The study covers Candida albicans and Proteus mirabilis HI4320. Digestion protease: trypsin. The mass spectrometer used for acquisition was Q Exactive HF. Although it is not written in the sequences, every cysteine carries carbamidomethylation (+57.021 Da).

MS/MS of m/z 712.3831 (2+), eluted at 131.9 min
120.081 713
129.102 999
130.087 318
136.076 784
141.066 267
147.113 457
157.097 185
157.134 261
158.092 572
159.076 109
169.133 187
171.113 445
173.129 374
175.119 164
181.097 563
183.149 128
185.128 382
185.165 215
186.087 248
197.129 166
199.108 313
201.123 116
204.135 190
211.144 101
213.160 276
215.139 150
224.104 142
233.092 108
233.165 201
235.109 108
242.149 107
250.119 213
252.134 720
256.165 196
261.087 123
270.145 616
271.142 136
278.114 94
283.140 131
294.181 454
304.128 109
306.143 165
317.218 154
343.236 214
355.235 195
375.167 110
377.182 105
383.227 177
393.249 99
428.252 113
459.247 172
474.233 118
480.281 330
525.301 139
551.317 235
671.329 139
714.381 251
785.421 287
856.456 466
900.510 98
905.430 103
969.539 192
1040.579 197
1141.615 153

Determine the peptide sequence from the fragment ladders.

Precursor neutral mass is 1422.752 Da (m/z 712.3831, charge state 2+).

y ladder from the C-terminus, baseline water + proton = 19.018:
y1 147.113: +128.095 = K
y2 294.181: +147.068 = F
y3 393.249: +99.068 = V
y4 480.281: +87.032 = S
y5 551.317: +71.036 = A
y6 714.381: +163.064 = Y
y7 785.421: +71.040 = A
y8 856.456: +71.035 = A
y9 969.539: +113.083 = L/I
y10 1040.579: +71.040 = A
y11 1141.615: +101.036 = T
Gap between the last y ion and the whole peptide (MH+): 282.14 = an unresolved gap

b series read N-terminus first; origin at a proton (1.007):
b2 186.087: +185.080 = possibly A + N, or G + Q
b3 283.140: +97.053 = P

The steps fix [gap 185.080]PTALAAYASVFK, where a mass stands for residues that they leave open. Each L may be isoleucine.

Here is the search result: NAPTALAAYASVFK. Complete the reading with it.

Gap 185.080 -> NA (185.080)
Calculated mass 1422.751 Da; observed 1422.752 Da.

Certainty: 99%
Explained peaks: 120.08: imm. F | 129.10: y1-H2O | 130.09: y1-NH3 | 136.08: imm. Y | 147.11: y1 | 158.09: a2 | 186.09: b2 | 252.13: internal APT-H2O | 256.17: internal ALA | 270.15: internal APT | 283.14: b3 | 294.18: y2 | 306.14: internal AAY | 377.18: internal AAYA | 383.23: internal PTAL | 393.25: y3 | 480.28: y4 | 525.30: internal PTALAA | 551.32: y5 | 714.38: y6 | 785.42: y7 | 856.46: y8 | 969.54: y9 | 1040.58: y10 | 1141.62: y11